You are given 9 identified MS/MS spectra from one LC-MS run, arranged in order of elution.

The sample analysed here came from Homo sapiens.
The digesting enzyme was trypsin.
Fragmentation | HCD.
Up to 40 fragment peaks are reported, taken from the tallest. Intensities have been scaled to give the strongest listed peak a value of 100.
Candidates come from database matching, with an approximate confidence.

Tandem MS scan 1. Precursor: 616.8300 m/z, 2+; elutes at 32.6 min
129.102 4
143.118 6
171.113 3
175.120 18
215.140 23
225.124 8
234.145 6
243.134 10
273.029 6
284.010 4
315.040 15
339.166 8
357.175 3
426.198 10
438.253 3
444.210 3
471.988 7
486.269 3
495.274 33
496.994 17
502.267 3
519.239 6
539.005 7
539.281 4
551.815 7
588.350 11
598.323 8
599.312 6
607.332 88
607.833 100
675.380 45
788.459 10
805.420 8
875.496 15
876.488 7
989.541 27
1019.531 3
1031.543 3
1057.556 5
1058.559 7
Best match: EINSLSGKLDR picked at isotope +1
Estimated probability: 90%
Other contenders: nothing close
Mods: none | Protein: Coiled-coil domain-containing protein 22 (CCDC22, O60826)
Identified fragments:
129.102 4 n/a
143.118 6 n/a
171.113 3 n/a
175.120 18 y1
215.140 23 a2
225.124 8 b2-H2O
234.145 6 n/a
243.134 10 b2
273.029 6 n/a
284.010 4 n/a
315.040 15 n/a
339.166 8 b3-H2O
357.175 3 b3
426.198 10 b4-H2O
438.253 3 y8^2+
444.210 3 b4
471.988 7 n/a
486.269 3 y9-H2O^2+
495.274 33 y9^2+
496.994 17 n/a
502.267 3 n/a
519.239 6 n/a
539.005 7 n/a
539.281 4 b5-H2O
551.815 7 y10^2+
588.350 11 y5
598.323 8 n/a
599.312 6 n/a
607.332 88 precursor-H2O^2+
607.833 100 precursor-H2O^2+ isotope
675.380 45 y6
788.459 10 y7
805.420 8 n/a
875.496 15 y8
876.488 7 n/a
989.541 27 y9
1019.531 3 n/a
1031.543 3 n/a
1057.556 5 b10
1058.559 7 b10 isotope

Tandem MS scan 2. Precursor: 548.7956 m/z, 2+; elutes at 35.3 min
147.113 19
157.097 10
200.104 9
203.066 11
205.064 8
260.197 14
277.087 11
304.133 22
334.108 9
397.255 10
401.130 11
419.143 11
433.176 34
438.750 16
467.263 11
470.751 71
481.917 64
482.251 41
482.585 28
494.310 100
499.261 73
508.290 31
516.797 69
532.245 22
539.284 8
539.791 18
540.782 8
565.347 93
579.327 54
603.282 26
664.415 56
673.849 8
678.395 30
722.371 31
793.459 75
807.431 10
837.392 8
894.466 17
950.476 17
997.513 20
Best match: VGM(+15.99)EVAPHLK
Estimated probability: 99%
Other contenders: nothing close
Mods: oxidation on M3 | Protein: VPS35 endosomal protein-sorting factor-like (VPS35L, Q7Z3J2)
Identified fragments:
147.113 19 y1
157.097 10 b2
200.104 9 n/a
203.066 11 n/a
205.064 8 internal GM(+15.99)
260.197 14 y2
277.087 11 internal M(+15.99)E
304.133 22 b3
334.108 9 internal GM(+15.99)E
397.255 10 y3
401.130 11 n/a
419.143 11 n/a
433.176 34 b4
438.750 16 y8-CH4SO^2+
467.263 11 y9-CH4SO^2+
470.751 71 y8^2+
481.917 64 n/a
482.251 41 n/a
482.585 28 n/a
494.310 100 y4
499.261 73 y9^2+
508.290 31 n/a
516.797 69 precursor-CH4SO^2+
532.245 22 b5
539.284 8 b6-CH4SO
539.791 18 precursor-H2O^2+
540.782 8 n/a
565.347 93 y5
579.327 54 n/a
603.282 26 b6
664.415 56 y6
673.849 8 n/a
678.395 30 n/a
722.371 31 n/a
793.459 75 y7
807.431 10 n/a
837.392 8 b8
894.466 17 n/a
950.476 17 b9
997.513 20 y9

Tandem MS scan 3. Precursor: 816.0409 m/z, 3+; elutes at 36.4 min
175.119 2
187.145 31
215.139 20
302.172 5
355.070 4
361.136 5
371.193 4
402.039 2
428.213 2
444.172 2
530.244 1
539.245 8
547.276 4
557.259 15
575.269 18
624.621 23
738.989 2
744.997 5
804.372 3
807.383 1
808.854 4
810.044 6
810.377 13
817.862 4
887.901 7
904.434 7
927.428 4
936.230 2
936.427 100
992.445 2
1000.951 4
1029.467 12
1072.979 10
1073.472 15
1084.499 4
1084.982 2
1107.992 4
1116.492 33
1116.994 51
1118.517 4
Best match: TLSSGEPPGTLTSAM(+15.99)THDEDLDR
Estimated probability: 90%
Other contenders: nothing close
Mods: oxidation on M15 | Protein: Coiled-coil domain-containing protein 93 (CCDC93, Q567U6)
Identified fragments:
175.119 2 y1
187.145 31 a2
215.139 20 b2
302.172 5 b3
355.070 4 n/a
361.136 5 internal SSGE
371.193 4 b4-H2O
402.039 2 n/a
428.213 2 b5-H2O
444.172 2 n/a
530.244 1 n/a
539.245 8 n/a
547.276 4 a6
557.259 15 b6-H2O
575.269 18 b6
624.621 23 n/a
738.989 2 n/a
744.997 5 n/a
804.372 3 n/a
807.383 1 n/a
808.854 4 n/a
810.044 6 precursor-H2O^3+
810.377 13 precursor-H2O^3+ isotope
817.862 4 n/a
887.901 7 y16^2+
904.434 7 y17-CH4SO^2+
927.428 4 n/a
936.230 2 n/a
936.427 100 y17^2+
992.445 2 n/a
1000.951 4 y18^2+
1029.467 12 y19^2+
1072.979 10 y20^2+
1073.472 15 y20^2+ isotope
1084.499 4 y21-CH4SO^2+
1084.982 2 n/a
1107.992 4 n/a
1116.492 33 y21^2+
1116.994 51 y21^2+ isotope
1118.517 4 n/a

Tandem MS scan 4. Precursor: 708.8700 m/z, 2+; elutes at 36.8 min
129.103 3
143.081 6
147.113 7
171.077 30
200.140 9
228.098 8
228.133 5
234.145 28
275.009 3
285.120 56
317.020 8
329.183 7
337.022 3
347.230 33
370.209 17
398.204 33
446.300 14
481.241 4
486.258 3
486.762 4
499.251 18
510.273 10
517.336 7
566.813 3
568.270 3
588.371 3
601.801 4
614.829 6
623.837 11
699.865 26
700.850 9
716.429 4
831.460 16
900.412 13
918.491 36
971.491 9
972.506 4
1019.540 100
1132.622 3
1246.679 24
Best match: (+42.01)-QGGITSDQAAVISK
Estimated probability: 99%
Other contenders: nothing close
Mods: acetylation on the N-terminus | Protein: COMM domain-containing protein 1 (COMMD1, Q8N668)
Identified fragments:
129.103 3 y1-H2O
143.081 6 a1
147.113 7 y1
171.077 30 b1
200.140 9 n/a
228.098 8 b2
228.133 5 internal GGI
234.145 28 y2
275.009 3 n/a
285.120 56 b3
317.020 8 n/a
329.183 7 internal GGIT
337.022 3 n/a
347.230 33 y3
370.209 17 a4
398.204 33 b4
446.300 14 y4
481.241 4 b5-H2O
486.258 3 n/a
486.762 4 n/a
499.251 18 b5
510.273 10 y10^2+
517.336 7 y5
566.813 3 y11^2+
568.270 3 b6-H2O
588.371 3 y6
601.801 4 n/a
614.829 6 y13-H2O^2+
623.837 11 y13^2+
699.865 26 precursor-H2O^2+
700.850 9 n/a
716.429 4 y7
831.460 16 y8
900.412 13 b9
918.491 36 y9
971.491 9 n/a
972.506 4 n/a
1019.540 100 y10
1132.622 3 y11
1246.679 24 n/a

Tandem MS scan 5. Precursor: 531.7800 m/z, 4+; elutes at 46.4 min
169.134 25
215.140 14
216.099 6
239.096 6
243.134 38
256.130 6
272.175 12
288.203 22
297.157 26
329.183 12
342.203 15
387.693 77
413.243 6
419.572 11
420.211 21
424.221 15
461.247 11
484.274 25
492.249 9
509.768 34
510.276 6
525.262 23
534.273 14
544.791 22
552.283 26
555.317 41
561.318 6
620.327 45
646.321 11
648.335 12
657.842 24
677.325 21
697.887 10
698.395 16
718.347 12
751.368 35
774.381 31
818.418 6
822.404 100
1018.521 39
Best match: LEVAAAPGTPAQPVAMSLSADK
Estimated probability: 99%
Other contenders: nothing close
Mods: none | Protein: COMM domain-containing protein 4 (COMMD4, Q9H0A8)
Identified fragments:
169.134 25 n/a
215.140 14 a2
216.099 6 n/a
239.096 6 n/a
243.134 38 b2
256.130 6 internal PGT
272.175 12 n/a
288.203 22 n/a
297.157 26 internal PAQ
329.183 12 n/a
342.203 15 b3
387.693 77 n/a
413.243 6 b4
419.572 11 n/a
420.211 21 y4
424.221 15 internal PGTPA
461.247 11 y9^2+
484.274 25 b5
492.249 9 n/a
509.768 34 y10^2+
510.276 6 n/a
525.262 23 n/a
534.273 14 n/a
544.791 22 n/a
552.283 26 internal PGTPAQ
555.317 41 b6
561.318 6 n/a
620.327 45 y6
646.321 11 n/a
648.335 12 n/a
657.842 24 y13^2+
677.325 21 n/a
697.887 10 n/a
698.395 16 n/a
718.347 12 n/a
751.368 35 y7
774.381 31 n/a
818.418 6 n/a
822.404 100 y8
1018.521 39 y10

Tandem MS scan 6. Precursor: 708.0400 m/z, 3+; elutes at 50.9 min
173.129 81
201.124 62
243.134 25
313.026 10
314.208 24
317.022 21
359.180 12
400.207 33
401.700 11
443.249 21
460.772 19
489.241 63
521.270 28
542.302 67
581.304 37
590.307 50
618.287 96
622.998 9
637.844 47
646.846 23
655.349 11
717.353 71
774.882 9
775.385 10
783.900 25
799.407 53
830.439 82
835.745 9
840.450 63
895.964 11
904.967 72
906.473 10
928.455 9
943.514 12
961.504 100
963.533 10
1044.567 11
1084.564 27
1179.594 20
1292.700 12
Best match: SLLELEQHQTLLVEGQER
Estimated probability: 90%
Other contenders: nothing close
Mods: none | Protein: Transport and Golgi organization protein 6 homolog (TANGO6, Q9C0B7)
Identified fragments:
173.129 81 a2
201.124 62 b2
243.134 25 internal LE
313.026 10 n/a
314.208 24 b3
317.022 21 n/a
359.180 12 y6^2+
400.207 33 n/a
401.700 11 n/a
443.249 21 b4
460.772 19 n/a
489.241 63 y4
521.270 28 n/a
542.302 67 n/a
581.304 37 b10-H2O^2+
590.307 50 b10^2+
618.287 96 y5
622.998 9 n/a
637.844 47 b11-H2O^2+
646.846 23 b11^2+
655.349 11 y11^2+
717.353 71 y6
774.882 9 y13-H2O^2+
775.385 10 y13-NH3^2+
783.900 25 y13^2+
799.407 53 n/a
830.439 82 y7
835.745 9 n/a
840.450 63 y14^2+
895.964 11 y15-H2O^2+
904.967 72 y15^2+
906.473 10 n/a
928.455 9 n/a
943.514 12 y8
961.504 100 y16^2+
963.533 10 n/a
1044.567 11 y9
1084.564 27 n/a
1179.594 20 b10
1292.700 12 b11

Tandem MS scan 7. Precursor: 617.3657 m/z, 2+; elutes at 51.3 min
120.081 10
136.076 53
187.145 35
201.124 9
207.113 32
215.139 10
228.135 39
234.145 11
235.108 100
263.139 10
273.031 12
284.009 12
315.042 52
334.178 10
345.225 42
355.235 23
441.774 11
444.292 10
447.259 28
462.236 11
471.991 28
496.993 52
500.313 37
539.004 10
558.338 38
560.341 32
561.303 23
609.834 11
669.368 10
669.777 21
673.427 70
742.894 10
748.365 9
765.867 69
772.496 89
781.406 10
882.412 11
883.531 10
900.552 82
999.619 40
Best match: YAVQVLLNVSK
Estimated probability: 99%
Other contenders: nothing close
Mods: none | Protein: Abnormal spindle-like microcephaly-associated protein (ASPM, Q8IZT6)
Identified fragments:
120.081 10 n/a
136.076 53 Y immonium
187.145 35 n/a
201.124 9 n/a
207.113 32 a2
215.139 10 n/a
228.135 39 internal VQ
234.145 11 y2
235.108 100 b2
263.139 10 n/a
273.031 12 n/a
284.009 12 n/a
315.042 52 n/a
334.178 10 b3
345.225 42 n/a
355.235 23 n/a
441.774 11 y8-H2O^2+
444.292 10 n/a
447.259 28 y4
462.236 11 b4
471.991 28 n/a
496.993 52 n/a
500.313 37 y9^2+
539.004 10 n/a
558.338 38 n/a
560.341 32 y5
561.303 23 b5
609.834 11 n/a
669.368 10 n/a
669.777 21 n/a
673.427 70 y6
742.894 10 n/a
748.365 9 n/a
765.867 69 n/a
772.496 89 y7
781.406 10 n/a
882.412 11 n/a
883.531 10 y8-NH3
900.552 82 y8
999.619 40 y9

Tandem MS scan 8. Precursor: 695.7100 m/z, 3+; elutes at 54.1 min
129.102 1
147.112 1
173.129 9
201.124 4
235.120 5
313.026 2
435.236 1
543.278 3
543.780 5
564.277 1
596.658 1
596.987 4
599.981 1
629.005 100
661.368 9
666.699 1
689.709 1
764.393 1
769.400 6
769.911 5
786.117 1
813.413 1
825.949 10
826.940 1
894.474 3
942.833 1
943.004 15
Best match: SLPHITDVSWRLEYQIK
Estimated probability: 90%
Other contenders: nothing close
Mods: none | Protein: COMM domain-containing protein 3 (COMMD3, Q9UBI1)
Identified fragments:
129.102 1 y1-H2O
147.112 1 y1
173.129 9 a2
201.124 4 b2
235.120 5 n/a
313.026 2 n/a
435.236 1 b4
543.278 3 n/a
543.780 5 n/a
564.277 1 internal PHITD
596.658 1 n/a
596.987 4 n/a
599.981 1 n/a
629.005 100 y15^3+
661.368 9 y10^2+
666.699 1 y16^3+
689.709 1 precursor-H2O^3+
764.393 1 b7
769.400 6 y12^2+
769.911 5 n/a
786.117 1 n/a
813.413 1 n/a
825.949 10 y13^2+
826.940 1 n/a
894.474 3 y14^2+
942.833 1 n/a
943.004 15 y15^2+

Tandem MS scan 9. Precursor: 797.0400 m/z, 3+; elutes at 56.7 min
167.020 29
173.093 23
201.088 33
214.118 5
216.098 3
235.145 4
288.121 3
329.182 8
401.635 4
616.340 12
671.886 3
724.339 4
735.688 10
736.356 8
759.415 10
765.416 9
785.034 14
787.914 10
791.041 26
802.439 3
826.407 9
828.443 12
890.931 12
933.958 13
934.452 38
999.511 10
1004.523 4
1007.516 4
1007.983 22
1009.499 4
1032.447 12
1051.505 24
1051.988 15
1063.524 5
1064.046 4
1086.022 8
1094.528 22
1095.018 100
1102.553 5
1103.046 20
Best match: AESSFSEEEEEKLQ(+0.98)AAFSLEK
Estimated probability: 90%
Other contenders: nothing close
Mods: deamidation on Q14 | Protein: COMM domain-containing protein 10 (COMMD10, Q9Y6G5)
Identified fragments:
167.020 29 n/a
173.093 23 a2
201.088 33 b2
214.118 5 n/a
216.098 3 n/a
235.145 4 n/a
288.121 3 b3
329.182 8 n/a
401.635 4 n/a
616.340 12 n/a
671.886 3 n/a
724.339 4 n/a
735.688 10 n/a
736.356 8 n/a
759.415 10 n/a
765.416 9 y7
785.034 14 n/a
787.914 10 n/a
791.041 26 precursor-H2O^3+
802.439 3 n/a
826.407 9 y14^2+
828.443 12 n/a
890.931 12 y15^2+
933.958 13 n/a
934.452 38 y16^2+
999.511 10 n/a
1004.523 4 n/a
1007.516 4 n/a
1007.983 22 y17^2+
1009.499 4 n/a
1032.447 12 n/a
1051.505 24 y18^2+
1051.988 15 n/a
1063.524 5 n/a
1064.046 4 n/a
1086.022 8 y19-H2O^2+
1094.528 22 n/a
1095.018 100 y19^2+
1102.553 5 n/a
1103.046 20 n/a